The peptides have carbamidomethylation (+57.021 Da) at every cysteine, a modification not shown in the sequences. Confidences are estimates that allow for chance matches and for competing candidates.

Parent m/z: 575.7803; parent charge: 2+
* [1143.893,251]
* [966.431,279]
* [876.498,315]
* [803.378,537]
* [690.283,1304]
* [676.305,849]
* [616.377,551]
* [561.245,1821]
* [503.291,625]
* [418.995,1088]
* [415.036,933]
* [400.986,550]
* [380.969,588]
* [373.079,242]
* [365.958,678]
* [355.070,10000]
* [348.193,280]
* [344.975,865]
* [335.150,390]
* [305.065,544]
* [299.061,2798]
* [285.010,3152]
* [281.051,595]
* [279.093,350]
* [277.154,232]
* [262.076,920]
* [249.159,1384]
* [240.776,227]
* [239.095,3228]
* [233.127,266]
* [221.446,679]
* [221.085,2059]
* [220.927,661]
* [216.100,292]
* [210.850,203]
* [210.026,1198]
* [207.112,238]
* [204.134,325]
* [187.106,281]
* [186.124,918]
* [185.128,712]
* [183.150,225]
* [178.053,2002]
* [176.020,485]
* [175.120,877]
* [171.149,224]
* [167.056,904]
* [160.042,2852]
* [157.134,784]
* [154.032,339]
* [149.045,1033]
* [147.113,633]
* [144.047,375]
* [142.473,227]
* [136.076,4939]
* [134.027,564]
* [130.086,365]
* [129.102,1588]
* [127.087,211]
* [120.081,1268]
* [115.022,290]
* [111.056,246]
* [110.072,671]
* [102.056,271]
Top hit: LAYLEPECR
ID confidence: very high
Error: -2.4 ppm
Explained intensity: 19%
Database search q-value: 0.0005
Measured neutral mass: 1149.546 Da
Order not fixed by the main ion series: L1-A2, P6-E7
Annotated peaks: {"102.056": "E immonium", "136.076": "Y immonium", "157.134": "a2", "175.120": "y1", "185.128": "b2", "335.150": "y2", "348.193": "b3", "561.245": "y4", "690.283": "y5", "803.378": "y6", "966.431": "y7"}

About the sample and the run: Proteins were cut into peptides with trypsin. Instrument of acquisition: Orbitrap Fusion. Charge deconvolution was applied to those fragments whose charge was readable.